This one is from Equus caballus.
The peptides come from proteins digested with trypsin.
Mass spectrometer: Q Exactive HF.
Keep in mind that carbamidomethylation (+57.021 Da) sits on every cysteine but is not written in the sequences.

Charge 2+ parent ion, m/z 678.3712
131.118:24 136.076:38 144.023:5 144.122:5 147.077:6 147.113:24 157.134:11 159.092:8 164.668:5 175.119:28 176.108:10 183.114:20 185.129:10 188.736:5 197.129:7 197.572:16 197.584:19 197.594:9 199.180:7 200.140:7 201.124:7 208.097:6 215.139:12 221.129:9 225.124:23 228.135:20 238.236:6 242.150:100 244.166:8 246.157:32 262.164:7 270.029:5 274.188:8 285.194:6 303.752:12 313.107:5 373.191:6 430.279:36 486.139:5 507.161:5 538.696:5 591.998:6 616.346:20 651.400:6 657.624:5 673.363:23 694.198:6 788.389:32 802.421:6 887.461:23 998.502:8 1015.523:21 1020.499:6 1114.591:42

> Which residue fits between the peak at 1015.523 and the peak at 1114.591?
A difference of 99.068 is observed; it matches valine (V), residue mass 99.068.

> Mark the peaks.
y1 +R (175.119), y2 +V (274.188), y4 +GV (430.279), y6 +QD (673.363), y7 +D (788.389), y8 +V (887.461), y9 +Q (1015.523), y10 +V (1114.591), b2 +IQ (242.150), y9-NH3 (998.502), b2-NH3 (225.124), internal QV-CO (200.140), internal QV (228.135)

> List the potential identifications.
IQVQVDQDGVVR
Confidence in the match: confident, 99%

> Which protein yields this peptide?
Ig-like domain-containing protein (LOC100061707, A0A3Q2GX00), residues 158 to 169.